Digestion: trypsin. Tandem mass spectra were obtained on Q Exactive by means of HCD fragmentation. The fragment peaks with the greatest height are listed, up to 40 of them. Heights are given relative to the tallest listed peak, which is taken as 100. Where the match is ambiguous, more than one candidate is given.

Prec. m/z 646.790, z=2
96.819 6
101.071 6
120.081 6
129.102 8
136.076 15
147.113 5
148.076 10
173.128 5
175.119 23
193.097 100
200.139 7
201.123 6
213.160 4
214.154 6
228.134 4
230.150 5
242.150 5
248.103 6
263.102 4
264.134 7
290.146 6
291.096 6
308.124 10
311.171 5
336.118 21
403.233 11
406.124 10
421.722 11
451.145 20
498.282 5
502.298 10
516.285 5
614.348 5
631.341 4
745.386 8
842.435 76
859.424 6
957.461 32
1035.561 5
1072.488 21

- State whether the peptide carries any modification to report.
  Yes, the peptide bears carbamidomethylation on the N-terminus.

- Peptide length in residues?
  It contains 10 residues.

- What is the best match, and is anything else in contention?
  [+57.0215]-YDDPNEVLDR [85%]

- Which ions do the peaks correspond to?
  136.076 immonium Y, 175.119 y1, 193.097 a1, 213.160 VL internal, 290.146 y2, 308.124 a2, 336.118 b2, 403.233 y3, 421.722 y7 2+, 451.145 b3, 502.298 y4, 631.341 y5, 745.386 y6, 842.435 y7, 957.461 y8, 1072.488 y9

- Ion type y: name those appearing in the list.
  y1, y2, y3, y4, y5, y6, y7, y8 and y9.

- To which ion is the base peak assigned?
  The peak at m/z 193.097 is the ion a1, which here means the first residue (Y), charge 1+, minus CO.